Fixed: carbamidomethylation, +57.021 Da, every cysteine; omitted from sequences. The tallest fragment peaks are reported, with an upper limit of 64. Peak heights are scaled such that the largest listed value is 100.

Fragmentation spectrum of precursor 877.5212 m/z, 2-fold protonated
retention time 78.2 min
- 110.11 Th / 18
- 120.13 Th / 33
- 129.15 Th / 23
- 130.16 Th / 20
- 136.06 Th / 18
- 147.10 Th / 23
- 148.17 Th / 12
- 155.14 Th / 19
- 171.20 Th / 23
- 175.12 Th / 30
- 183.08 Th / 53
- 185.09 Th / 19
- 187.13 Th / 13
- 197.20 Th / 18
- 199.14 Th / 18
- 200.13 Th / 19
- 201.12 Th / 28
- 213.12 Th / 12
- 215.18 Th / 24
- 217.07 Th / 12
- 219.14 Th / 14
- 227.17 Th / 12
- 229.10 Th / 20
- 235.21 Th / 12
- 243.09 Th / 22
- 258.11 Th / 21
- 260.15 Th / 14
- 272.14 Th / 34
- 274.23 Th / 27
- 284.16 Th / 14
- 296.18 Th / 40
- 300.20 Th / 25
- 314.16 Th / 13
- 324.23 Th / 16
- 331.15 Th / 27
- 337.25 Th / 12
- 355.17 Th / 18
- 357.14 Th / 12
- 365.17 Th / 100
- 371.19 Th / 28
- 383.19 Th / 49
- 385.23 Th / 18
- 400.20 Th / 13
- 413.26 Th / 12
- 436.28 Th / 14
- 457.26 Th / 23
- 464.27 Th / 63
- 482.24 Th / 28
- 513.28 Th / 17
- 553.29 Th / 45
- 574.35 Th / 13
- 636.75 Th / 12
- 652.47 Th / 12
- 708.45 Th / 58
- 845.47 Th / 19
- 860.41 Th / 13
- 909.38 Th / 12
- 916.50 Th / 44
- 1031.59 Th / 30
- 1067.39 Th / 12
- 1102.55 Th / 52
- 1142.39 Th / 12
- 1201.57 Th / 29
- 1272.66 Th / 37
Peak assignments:
* 175.12 = y(1)
* 272.14 = y(2)
* 385.23 = y(3)
* 708.45 = y(6)
* 845.47 = y(7)
* 916.50 = y(8)
* 1031.59 = y(9)
* 1102.55 = y(10)
* 1201.57 = y(11)
* 1272.66 = y(12)
* 636.75 = y(12)(2+)
* 183.08 = b(2)
* 296.18 = b(3)
* 383.19 = b(4)
* 482.24 = b(5)
* 553.29 = b(6)
* 652.47 = b(7)
* 909.38 = b(10)
* 365.17 = b(4)-H2O
* 464.27 = b(5)-H2O
* 155.14 = a(2)
* 355.17 = a(4)
* 110.11 = imm H
Peptide call: (+26)-VGLSVAVADAHPLLIPR (prob. 90%)
Modified residues: an acetaldehyde adduct on the N-terminus; Calculated mass: 1753.0250 Da; Precursor error: +1.6 ppm; Bonds covered: 13 of 16; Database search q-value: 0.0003; Measured neutral mass: 1753.028 Da; Residues the ladder does not order: V1-G2, P12-L14

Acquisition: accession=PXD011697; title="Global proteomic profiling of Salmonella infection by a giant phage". Taxonomy: Salmonella phage SPN3US. Sample conditions: material: cells; medium: M9CA medium with glucose. The proteins had been digested by trypsin. Recorded on Orbitrap Fusion Lumos. Fragment masses are of low resolution, good to about 0.5 m/z.